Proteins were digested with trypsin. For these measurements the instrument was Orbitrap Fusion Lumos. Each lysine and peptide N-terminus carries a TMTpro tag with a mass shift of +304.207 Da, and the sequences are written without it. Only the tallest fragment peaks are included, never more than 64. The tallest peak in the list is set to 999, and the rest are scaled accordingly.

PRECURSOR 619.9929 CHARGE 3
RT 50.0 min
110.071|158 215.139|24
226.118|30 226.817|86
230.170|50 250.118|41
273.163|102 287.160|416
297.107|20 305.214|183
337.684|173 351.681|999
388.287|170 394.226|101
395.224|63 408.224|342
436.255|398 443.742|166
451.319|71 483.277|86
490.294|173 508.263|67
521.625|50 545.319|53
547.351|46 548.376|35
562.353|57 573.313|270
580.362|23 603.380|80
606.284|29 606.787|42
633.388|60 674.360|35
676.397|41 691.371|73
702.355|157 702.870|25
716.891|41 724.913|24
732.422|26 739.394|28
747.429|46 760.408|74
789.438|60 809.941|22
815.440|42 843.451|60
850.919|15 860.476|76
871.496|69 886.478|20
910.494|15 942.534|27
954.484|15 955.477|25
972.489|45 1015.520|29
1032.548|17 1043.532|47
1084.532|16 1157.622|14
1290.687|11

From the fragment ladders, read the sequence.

Charge 3+ and m/z 619.9929 put the neutral mass of the precursor at 1856.957 Da.

With water plus a proton (19.018) as the starting point, the y ladder from the C-terminus reads:
y2 297.107: +278.089 = maybe D + Y, or F + M, or M + M(+15.99); order not shown
y4 843.451: +546.344 = maybe K(+304.21) + N; order not shown
y5 972.489: +129.038 = E
y6 1043.532: +71.043 = A
Step from the final y ion to the whole peptide (MH+): 814.43 = a stretch of undetermined residues

b-ion series, N-terminus onward, starting at 1.007 (a proton):
b1 436.255: +435.248 = M with the terminal +304.21
b2 573.313: +137.058 = H
b3 702.355: +129.042 = E
b4 815.440: +113.085 = L/I
b5 886.478: +71.038 = A
b6 1015.520: +129.042 = E

Reading, N- to C-terminus: MHELAE[546.344][278.089] (unresolved stretches are given as masses). L stands for leucine or isoleucine, which have the same mass.

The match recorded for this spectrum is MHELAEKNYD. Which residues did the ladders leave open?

546.344: K[TMTpro]N, 546.345 by calculation
278.089: YD, 278.090 by calculation
The peptide's calculated mass is 1856.959 Da.

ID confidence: 99%
Fragment assignments:
- b3++, 351.681
- b2++, 287.160
- b1+, 436.255
- b4++, 408.224
- b2+, 573.313
- tag ion, 305.214
- b5++, 443.742
- immonium H, 110.071
- b3+, 702.355
- b6++, 508.263
- y4+, 843.451
- internal AEK, 633.388
- internal EK, 562.353
- a2+, 545.319
- y6+, 1043.532
- internal KN, 547.351
- internal AEKN, 747.429
- y5+, 972.489
- b4+, 815.440
- internal EKN, 676.397
- a3+, 674.360
- b6+, 1015.520
- y5-NH3+, 955.477
- b5+, 886.478
- y2+, 297.107
- y5-H2O+, 954.484